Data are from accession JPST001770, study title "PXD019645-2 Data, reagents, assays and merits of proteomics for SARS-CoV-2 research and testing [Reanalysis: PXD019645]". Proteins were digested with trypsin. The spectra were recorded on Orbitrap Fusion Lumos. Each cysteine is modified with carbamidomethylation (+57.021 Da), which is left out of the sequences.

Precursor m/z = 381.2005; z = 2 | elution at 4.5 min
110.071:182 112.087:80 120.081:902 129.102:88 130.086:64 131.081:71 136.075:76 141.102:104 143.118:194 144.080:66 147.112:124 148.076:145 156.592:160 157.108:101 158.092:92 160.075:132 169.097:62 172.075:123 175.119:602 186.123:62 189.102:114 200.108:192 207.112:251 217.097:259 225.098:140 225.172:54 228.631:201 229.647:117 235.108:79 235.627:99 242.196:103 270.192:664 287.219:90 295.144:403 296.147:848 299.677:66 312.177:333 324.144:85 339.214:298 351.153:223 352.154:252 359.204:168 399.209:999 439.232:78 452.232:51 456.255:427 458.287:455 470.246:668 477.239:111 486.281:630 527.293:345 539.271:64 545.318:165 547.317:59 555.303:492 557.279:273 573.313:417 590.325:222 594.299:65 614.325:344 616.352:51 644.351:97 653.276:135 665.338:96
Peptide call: FSAPPSR (prob. 98%)
Formula: C34H52N10O10
Theoretical neutral mass: 760.3868 Da
Bonds covered: 5 of 6
Residues whose order the peaks leave open: P5-S6
Marked peaks: y1 = 175.119, y3 = 359.204, y4 = 456.255, y4 2+ = 228.631, y5 = 527.293, y6 = 614.325, b2 = 235.108, y1-H2O = 157.108, y1-NH3 = 158.092, y4-NH3 = 439.232, b2-H2O = 217.097, a2 = 207.112, imm. R-NH3 = 112.087, imm. F = 120.081